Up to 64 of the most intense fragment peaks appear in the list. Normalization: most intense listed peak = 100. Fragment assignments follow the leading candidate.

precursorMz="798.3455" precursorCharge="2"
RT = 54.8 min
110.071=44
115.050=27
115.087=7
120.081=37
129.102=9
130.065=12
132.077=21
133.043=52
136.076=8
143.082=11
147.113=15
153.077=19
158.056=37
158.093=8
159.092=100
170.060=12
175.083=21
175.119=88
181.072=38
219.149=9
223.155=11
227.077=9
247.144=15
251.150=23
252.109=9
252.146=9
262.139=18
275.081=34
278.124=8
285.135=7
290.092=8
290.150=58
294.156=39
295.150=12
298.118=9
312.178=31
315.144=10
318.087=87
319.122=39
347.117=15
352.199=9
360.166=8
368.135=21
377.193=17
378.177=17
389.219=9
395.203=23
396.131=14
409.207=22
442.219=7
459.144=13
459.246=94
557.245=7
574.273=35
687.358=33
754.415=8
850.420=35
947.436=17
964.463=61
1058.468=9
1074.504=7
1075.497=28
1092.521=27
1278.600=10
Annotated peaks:
ion	m/z
imm H	110.071
imm F	120.081
imm C(cam)	133.043
imm Y	136.076
b1	158.056
y1-17	158.093
imm W	159.092
y1	175.119
internal FH	285.135
a2	290.092
y2-17	295.150
y2	312.178
internal WQ	315.144
b2	318.087
internal C(+57.02)W-28	319.122
internal C(+57.02)W	347.117
y3-17	442.219
y3	459.246
y4-17	557.245
y4	574.273
y5	687.358
y6	850.420
y7-17	947.436
y7	964.463
y8-18	1074.504
y8-17	1075.497
y8	1092.521
y9	1278.600
Peptide matches:
1. (+43.01)-NC(+57.02)WQNYLDFHR (prob. 99%)
Elemental formula: C70H94N22O20S
Explained intensity: 61%
Bond coverage: 10 of 10
From protein: Cytochrome c oxidase subunit 6B1 (COX6B1, P14854)
Location: 29-39
Taxon: Homo sapiens
Order not fixed by the main ion series: none

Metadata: This one is from Homo sapiens. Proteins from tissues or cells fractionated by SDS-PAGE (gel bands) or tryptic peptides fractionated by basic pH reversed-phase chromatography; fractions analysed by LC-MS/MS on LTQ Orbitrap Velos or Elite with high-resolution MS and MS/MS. Recorded for this sample: clinical group: histologically normal; time: adult; material: monocytes; extract: basic reversed-phase peptide fractionation; method: basic reversed-phase fractionation, LTQ Orbitrap Velos; fraction: 22. Proteolysis: trypsin. Fragmentation | HCD.